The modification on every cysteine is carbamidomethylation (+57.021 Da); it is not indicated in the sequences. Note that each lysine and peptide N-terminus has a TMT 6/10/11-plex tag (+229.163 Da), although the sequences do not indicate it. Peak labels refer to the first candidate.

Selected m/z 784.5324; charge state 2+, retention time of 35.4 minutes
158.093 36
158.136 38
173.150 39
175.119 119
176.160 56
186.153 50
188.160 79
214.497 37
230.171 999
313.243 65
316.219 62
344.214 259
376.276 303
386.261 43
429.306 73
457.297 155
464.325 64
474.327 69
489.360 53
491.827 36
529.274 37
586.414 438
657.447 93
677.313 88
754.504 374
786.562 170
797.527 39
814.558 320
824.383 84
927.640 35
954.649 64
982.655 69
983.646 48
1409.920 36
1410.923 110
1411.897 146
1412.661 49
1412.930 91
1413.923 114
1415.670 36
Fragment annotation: {"376.276": "y1 +K", "489.360": "y2 +I", "586.414": "y3 +P", "657.447": "y4 +A", "754.504": "y5 +P", "344.214": "b1 +N", "457.297": "b2 +L", "814.558": "b3 +K", "982.655": "b5 +PA", "491.827": "b5^2", "797.527": "b3-NH3", "316.219": "a1", "429.306": "a2", "786.562": "a3", "954.649": "a5", "230.171": "tag ion"}
Assignment: NLKPAPIK (confidence 99%)
Modified residues: only the fixed ones; Calculated mass: 1567.0430 Da; Mass error: +4.6 ppm; Backbone bonds with an ion: 7 of 7; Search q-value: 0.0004; Species: Mus musculus; Observed mass: 1567.050 Da

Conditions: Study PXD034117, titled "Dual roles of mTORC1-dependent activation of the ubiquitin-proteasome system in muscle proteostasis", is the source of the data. Material from Mus musculus was analysed. Experimental condition: material: skeletal muscle. Proteolysis: trypsin. Acquisition was done on Q Exactive HF.